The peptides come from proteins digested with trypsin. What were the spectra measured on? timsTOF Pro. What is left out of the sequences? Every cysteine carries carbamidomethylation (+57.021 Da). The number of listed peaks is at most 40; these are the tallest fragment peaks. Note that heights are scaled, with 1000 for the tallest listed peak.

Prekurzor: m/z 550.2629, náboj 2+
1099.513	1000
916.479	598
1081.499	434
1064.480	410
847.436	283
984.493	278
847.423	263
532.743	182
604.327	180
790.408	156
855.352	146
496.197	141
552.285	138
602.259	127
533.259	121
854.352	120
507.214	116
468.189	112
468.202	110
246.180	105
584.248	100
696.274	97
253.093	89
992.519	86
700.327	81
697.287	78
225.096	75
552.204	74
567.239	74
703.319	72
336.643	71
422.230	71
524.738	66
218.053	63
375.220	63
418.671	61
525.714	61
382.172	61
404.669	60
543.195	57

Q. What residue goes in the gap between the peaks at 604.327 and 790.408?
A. A residue mass of 186.079, that of tryptophan (W), matches the observed gap of 186.081.

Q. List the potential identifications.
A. DHGWAEGTVK
Confidence: 99%
Close rivals: none in contention

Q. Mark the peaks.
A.
* 1099.513 = parent
* 847.436 = y8
* 984.493 = y9
* 604.327 = y6
* 790.408 = y7
* 496.197 = b4
* 854.352 = b8
* 468.202 = b9-H2O^2+
* 246.180 = y2
* 696.274 = b6
* 253.093 = b2
* 225.096 = a2
* 567.239 = b5
* 418.671 = b8-H2O^2+

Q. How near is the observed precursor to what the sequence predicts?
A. Referenced to the computed m/z of 550.2620, the error is +1.7 ppm.

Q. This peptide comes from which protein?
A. CopY/TcrY family transcriptional repressor (CCNA_01712, A0A0H3C8M5), residues 37 to 46.

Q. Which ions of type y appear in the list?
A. y2, y6, y7, y8 and y9.

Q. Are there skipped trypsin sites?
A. There are none.